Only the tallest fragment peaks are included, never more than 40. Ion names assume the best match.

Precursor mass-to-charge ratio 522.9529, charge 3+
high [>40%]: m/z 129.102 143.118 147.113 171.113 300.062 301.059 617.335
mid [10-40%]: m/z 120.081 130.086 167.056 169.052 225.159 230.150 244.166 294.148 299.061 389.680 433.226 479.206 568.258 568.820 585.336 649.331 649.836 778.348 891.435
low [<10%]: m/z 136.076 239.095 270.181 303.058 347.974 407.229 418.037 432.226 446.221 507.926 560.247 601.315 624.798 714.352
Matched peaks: y1+ +K (147.113), y2+ +M(+15.99) (294.148), y3+ +L (407.229), y11++ (649.331), y11+++ (433.226), b2+ +GL (171.113), b3+ +V (270.181), y1-H2O+ (129.102), y1-NH3+ (130.086), y2-CH4SO+ (230.150), y5-H2O+ (617.335), a2+ (143.118), PPM(+15.99)H internal (479.206), y11++ 13C (649.836)
Proposed sequence: GLVPPM(+15.99)HLADILM(+15.99)K
Assignment confidence: 90%
Elemental formula: C70H119N17O19S2 | Theoretical neutral mass: 1565.8310 Da | Mass error: +3.8 ppm | From protein: Protein RRP5 homolog (PDCD11, Q14690)

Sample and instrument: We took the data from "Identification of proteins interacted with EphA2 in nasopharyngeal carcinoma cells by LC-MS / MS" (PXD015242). The material is from Homo sapiens. The digesting enzyme was trypsin. Acquisition: HCD on Q Exactive.